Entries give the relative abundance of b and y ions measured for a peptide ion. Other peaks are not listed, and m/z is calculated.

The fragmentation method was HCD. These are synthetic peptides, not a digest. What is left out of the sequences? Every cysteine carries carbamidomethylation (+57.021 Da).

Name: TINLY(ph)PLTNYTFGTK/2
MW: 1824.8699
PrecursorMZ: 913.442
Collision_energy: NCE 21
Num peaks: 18
215.139 5 b2+
305.182 6 y3+
329.182 18 b3+
442.266 13 b4+
452.250 2 y4+
553.298 2 y5+
685.296 57 b5+
692.813 2 y11++
749.355 13 y12++
806.376 75 y13++
830.404 2 y7+
895.432 7 b7+
931.452 5 y8+
996.480 2 b8+
1141.589 100 y10+
1384.618 22 y11+
1497.703 8 y12+
1611.745 2 y13+

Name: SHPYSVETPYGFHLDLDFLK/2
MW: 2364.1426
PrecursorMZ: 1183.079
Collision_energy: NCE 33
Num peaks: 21
147.113 9 y1+
225.098 100 b2+
260.197 5 y2+
322.151 12 b3+
407.265 13 y3+
485.214 11 b4+
522.292 9 y4+
572.246 5 b5+
635.376 15 y5+
671.315 3 b6+
750.403 12 y6+
800.357 10 b7+
863.487 8 y7+
901.405 10 b8+
979.950 3 b17++
1000.546 13 y8+
1071.033 18 y18++
1147.615 4 y9+
1204.636 10 y10+
1464.752 23 y12+
1565.800 10 y13+

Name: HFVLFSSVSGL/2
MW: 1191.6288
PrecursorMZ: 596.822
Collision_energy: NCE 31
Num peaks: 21
132.102 72 y1+
189.123 100 y2+
276.155 91 y3+
285.135 34 b2+
322.681 13 b5++
366.197 14 b6++
375.224 6 y4+
384.203 30 b3+
409.713 2 b7++
462.256 4 y5+
497.287 57 b4+
502.764 15 b9++
531.274 7 b10++
549.288 2 y6+
644.355 46 b5+
696.356 2 y7+
731.388 29 b6+
818.420 56 b7+
917.488 24 b8+
1004.520 20 b9+
1061.542 12 b10+

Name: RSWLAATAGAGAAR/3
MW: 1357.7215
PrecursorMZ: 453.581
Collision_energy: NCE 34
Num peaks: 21
175.119 28 y1+
223.130 2 y5++
246.156 5 y2+
307.674 7 b5++
317.193 6 y3+
343.193 2 b6++
374.215 46 y4+
393.716 4 b7++
430.220 9 b3+
445.252 23 y5+
502.273 100 y6+
543.304 35 b4+
558.301 3 y12++
573.310 40 y7+
614.341 43 b5+
674.358 12 y8+
685.378 28 b6+
745.395 6 y9+
786.426 8 b7+
816.432 1 y10+
914.484 5 b9+

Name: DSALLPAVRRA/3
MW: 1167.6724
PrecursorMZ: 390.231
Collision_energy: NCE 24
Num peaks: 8
203.066 12 b2+
274.103 2 b3+
335.211 17 y6++
387.187 1 b4+
391.753 40 y7++
448.295 83 y8++
483.814 100 y9++
527.330 7 y10++

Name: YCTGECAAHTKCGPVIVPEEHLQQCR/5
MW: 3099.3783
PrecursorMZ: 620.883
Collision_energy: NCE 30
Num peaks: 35
175.119 2 y1+
324.101 20 b2+
335.150 4 y2+
399.521 5 y9+++
421.208 7 y6++
425.149 2 b3+
463.208 7 y3+
485.730 10 y7++
535.612 4 y13+++
550.251 3 y8++
564.902 2 b15+++
591.267 23 y4+
598.777 100 y9++
602.597 2 b16+++
648.312 24 y10++
650.661 2 y16+++
684.344 6 y17+++
704.351 19 y5+
704.854 11 y11++
730.030 6 y18+++
753.709 5 y19+++
754.388 7 y12++
777.388 6 y20+++
802.914 4 y13++
830.732 4 y21+++
831.425 11 y14++
841.410 7 y6+
846.850 2 b15++
892.753 5 y23+++
911.440 3 y15++
970.452 5 y7+
975.488 2 y16++
1099.495 2 y8+
1196.548 24 y9+
1295.616 3 y10+

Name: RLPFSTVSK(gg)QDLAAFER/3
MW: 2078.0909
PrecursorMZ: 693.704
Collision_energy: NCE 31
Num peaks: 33
175.119 21 y1+
270.192 26 b2+
304.162 11 y2+
351.700 2 b6++
367.245 1 b3+
401.235 2 b7++
444.751 4 b8++
451.230 24 y3+
475.241 2 y8++
514.314 22 b4+
522.267 55 y4+
565.819 6 b9++
593.304 91 y5+
596.309 20 y9++
601.346 19 b5+
629.849 7 b10++
639.826 19 y10++
687.362 13 b11++
689.360 4 y11++
702.393 53 b6+
706.388 66 y6+
743.904 3 b12++
779.423 4 b13++
801.462 76 b7+
814.941 1 b14++
821.415 100 y7+
888.494 49 b8+
949.474 78 y8+
1130.632 9 b9+
1191.612 8 y9+
1258.690 1 b10+
1278.644 19 y10+
1377.712 1 y11+